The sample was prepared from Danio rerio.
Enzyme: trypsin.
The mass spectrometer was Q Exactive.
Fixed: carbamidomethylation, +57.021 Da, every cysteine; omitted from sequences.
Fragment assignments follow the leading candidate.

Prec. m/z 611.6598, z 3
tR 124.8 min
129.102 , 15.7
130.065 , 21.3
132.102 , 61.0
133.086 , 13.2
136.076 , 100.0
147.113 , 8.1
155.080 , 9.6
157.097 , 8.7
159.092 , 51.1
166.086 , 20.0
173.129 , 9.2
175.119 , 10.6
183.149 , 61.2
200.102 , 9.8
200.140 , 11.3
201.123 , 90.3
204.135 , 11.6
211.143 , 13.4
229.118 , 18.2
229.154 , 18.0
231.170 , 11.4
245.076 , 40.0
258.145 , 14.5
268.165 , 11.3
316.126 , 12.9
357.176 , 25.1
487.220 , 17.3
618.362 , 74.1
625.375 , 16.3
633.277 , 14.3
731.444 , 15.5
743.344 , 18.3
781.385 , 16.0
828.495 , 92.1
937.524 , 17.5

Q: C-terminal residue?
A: Residue: lysine (K).

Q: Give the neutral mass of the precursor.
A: 1831.958 Da, obtained as 3 × (m/z − 1.00728).

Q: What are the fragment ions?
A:
  147.11 y1+
  204.14 y2+
  618.36 y6+
  731.44 y7+
  828.50 y8+
  229.12 b2+
  357.18 b3+
  129.10 y1-H2O+
  201.12 a2+
  155.08 int(GP)
  183.15 int(PL-CO)
  200.10 int(QA)
  211.14 int(PL)
  268.17 int(PLG)
  316.13 int(WE)
  625.38 int(PLGPFL)
  136.08 imm(Y)
  159.09 imm(W)

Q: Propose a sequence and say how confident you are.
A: DIQAWEYVPLGPFLGK
How sure: almost certain

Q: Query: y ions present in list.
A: y1, y2, y6, y7 and y8.